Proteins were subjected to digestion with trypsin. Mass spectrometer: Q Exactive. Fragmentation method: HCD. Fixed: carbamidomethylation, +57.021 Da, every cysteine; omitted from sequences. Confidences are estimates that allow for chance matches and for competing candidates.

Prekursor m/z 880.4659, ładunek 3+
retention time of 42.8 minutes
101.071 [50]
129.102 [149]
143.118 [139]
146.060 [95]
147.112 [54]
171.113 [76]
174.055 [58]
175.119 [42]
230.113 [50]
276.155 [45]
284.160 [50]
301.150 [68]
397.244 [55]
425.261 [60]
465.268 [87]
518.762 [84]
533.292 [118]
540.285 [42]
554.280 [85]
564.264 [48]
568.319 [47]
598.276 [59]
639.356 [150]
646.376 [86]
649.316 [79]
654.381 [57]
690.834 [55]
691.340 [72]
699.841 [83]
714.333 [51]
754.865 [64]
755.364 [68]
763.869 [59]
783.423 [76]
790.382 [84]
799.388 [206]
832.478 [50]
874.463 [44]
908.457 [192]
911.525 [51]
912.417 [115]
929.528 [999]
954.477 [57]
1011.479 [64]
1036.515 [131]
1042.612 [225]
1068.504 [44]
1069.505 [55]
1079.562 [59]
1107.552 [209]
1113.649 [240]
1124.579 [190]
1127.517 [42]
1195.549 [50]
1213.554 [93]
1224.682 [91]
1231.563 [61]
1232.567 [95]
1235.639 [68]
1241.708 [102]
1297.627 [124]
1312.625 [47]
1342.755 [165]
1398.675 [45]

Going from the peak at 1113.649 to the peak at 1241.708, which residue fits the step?
Between the peaks lies a gap of 128.059, matching glutamine (Q), for which the residue mass is 128.059.

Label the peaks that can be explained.
147.112 (y1), 276.155 (y2), 533.292 (y4), 646.376 (y5), 832.478 (y7), 929.528 (y8), 465.268 (y8++), 1042.612 (y9), 1113.649 (y10), 1241.708 (y11), 1342.755 (y12), 171.113 (b2), 568.319 (b6), 639.356 (b7), 908.457 (b10), 1036.515 (b11), 518.762 (b11++), 1107.552 (b12), 554.280 (b12++), 1297.627 (b13), 649.316 (b13++), 1398.675 (b14), 699.841 (b14++), 763.869 (b15++), 799.388 (b16++), 129.102 (y1-H2O), 911.525 (y8-H2O), 1224.682 (y11-NH3), 690.834 (b14-H2O++), 754.865 (b15-H2O++), 790.382 (b16-H2O++), 143.118 (a2), 1079.562 (a12), 874.463 (p-H2O+++), 230.113 (int. TQ), 284.160 (int. PSV), 301.150 (int. TQA), 397.244 (int. LPSV), 654.381 (int. PSVIKE), 101.071 (immonium Q), 691.340 (b14-H2O++ 13C), 755.364 (b15-H2O++ 13C)

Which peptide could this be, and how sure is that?
* AVGPSRAPGDQAW(+3.99)TQALPSVIKEEK - 90%

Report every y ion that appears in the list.
y1, y2, y4, y5, y7, y8, y9, y10, y11 and y12.

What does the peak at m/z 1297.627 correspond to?
m/z 1297.627 corresponds to b13, i.e. the first 13 residues (AVGPSRAPGDQAW), charge 1+.